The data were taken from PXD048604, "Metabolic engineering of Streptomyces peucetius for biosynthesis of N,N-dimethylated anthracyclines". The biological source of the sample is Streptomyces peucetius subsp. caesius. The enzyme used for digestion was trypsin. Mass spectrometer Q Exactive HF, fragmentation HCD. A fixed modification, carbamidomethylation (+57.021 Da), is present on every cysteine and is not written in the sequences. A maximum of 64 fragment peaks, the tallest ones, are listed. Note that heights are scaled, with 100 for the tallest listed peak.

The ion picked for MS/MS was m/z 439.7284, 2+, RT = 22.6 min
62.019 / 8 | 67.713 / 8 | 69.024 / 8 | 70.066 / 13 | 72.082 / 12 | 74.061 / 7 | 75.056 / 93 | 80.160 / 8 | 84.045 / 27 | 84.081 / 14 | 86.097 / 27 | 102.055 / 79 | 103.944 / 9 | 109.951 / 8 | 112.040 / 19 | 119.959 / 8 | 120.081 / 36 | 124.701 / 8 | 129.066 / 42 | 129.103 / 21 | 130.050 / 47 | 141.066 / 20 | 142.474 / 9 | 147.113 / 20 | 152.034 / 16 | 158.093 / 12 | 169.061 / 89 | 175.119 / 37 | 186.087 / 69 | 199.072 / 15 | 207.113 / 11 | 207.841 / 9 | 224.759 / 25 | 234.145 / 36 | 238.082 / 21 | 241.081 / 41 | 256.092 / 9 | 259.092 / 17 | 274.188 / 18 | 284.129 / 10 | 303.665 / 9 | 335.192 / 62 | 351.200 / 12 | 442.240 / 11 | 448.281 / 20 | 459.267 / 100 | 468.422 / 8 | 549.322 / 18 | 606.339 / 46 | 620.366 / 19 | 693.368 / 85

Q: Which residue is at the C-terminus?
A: Lysine, symbol K.

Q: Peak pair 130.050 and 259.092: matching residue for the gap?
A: That is a gap of 129.042, so it matches glutamate (E) (residue mass 129.043).

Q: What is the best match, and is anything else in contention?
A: (ac)-SEATITSK
Estimated confidence: secure, 99%

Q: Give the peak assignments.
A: 74.061: immonium T, 84.045: immonium E-H2O, 84.081: immonium K-NH3, 86.097: immonium L/I, 102.055: a1, 129.103: y1-H2O, 130.050: b1, 147.113: y1, 234.145: y2, 241.081: b2-H2O, 259.092: b2, 335.192: y3, 448.281: y4, 549.322: y5, 620.366: y6

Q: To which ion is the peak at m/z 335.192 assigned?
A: The peak at m/z 335.192 is y3: the last 3 residues (TSK), charge 1+.

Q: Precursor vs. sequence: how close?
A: A theoretical m/z of 439.7269 puts the error at +3.4 ppm.